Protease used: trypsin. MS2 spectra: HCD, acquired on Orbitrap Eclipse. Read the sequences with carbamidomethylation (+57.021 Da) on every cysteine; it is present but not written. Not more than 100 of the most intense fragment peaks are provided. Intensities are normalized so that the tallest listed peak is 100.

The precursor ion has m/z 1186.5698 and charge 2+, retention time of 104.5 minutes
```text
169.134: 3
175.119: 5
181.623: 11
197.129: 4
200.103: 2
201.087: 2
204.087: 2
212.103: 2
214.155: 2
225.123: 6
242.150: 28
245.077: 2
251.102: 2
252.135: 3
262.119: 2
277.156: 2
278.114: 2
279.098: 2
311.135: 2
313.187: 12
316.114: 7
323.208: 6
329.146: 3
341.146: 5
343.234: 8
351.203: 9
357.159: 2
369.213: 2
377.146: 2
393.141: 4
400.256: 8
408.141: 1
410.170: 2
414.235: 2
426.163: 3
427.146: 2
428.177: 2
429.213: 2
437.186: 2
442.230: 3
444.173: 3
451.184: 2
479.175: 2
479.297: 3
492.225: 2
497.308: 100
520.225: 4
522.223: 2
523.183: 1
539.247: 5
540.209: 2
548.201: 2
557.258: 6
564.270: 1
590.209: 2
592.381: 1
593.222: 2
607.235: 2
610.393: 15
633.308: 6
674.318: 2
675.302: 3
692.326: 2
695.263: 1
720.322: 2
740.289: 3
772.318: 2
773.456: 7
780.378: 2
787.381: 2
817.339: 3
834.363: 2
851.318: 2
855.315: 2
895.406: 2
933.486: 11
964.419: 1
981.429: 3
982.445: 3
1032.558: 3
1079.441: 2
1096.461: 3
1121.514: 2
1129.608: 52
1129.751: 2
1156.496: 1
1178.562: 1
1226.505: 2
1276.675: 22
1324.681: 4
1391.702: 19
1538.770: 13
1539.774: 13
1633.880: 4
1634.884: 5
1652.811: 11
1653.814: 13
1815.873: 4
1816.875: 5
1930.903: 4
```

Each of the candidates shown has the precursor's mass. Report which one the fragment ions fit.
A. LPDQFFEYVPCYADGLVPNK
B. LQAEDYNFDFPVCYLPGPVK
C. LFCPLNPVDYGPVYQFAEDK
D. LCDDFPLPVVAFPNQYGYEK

(B)

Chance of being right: 0.99
Fragment assignments: 343.234 [y3] | 400.256 [y4] | 497.308 [y5] | 610.393 [y6] | 773.456 [y7] | 933.486 [y8] | 1032.558 [y9] | 1129.608 [y10] | 1276.675 [y11] | 1391.702 [y12] | 1538.770 [y13] | 1652.811 [y14] | 1815.873 [y15] | 1930.903 [y16] | 242.150 [b2] | 313.187 [b3] | 442.230 [b4] | 557.258 [b5] | 720.322 [b6] | 834.363 [b7] | 981.429 [b8] | 1096.461 [b9] | 1121.514 [y19-NH3^2+] | 225.123 [b2-NH3] | 539.247 [b5-H2O] | 817.339 [b7-NH3] | 1079.441 [b9-NH3] | 1226.505 [b10-NH3] | 214.155 [a2] | 414.235 [a4] | 692.326 [a6] | 169.134 [internal PV-CO] | 197.129 [internal PV] | 200.103 [internal QA] | 201.087 [internal AE] | 245.077 [internal ED] | 251.102 [internal DY-CO] | 252.135 [internal PGP] | 262.119 [internal NF] | 277.156 [internal YL] | 278.114 [internal YN] | 279.098 [internal DY] | 311.135 [internal QAE-H2O] | 316.114 [internal AED] | 329.146 [internal QAE] | 351.203 [internal PGPV] | 357.159 [internal PVC] | 377.146 [internal NFD] | 393.141 [internal DYN] | 408.141 [internal EDY] | 410.170 [internal FDF] | 437.186 [internal CYL] | 444.173 [internal QAED] | 479.175 [internal AEDY] | 520.225 [internal PVCY] | 540.209 [internal DYNF] | 633.308 [internal PVCYL] | 1539.774 [y13 isotope] | 1653.814 [y14 isotope] | 1816.875 [y15 isotope]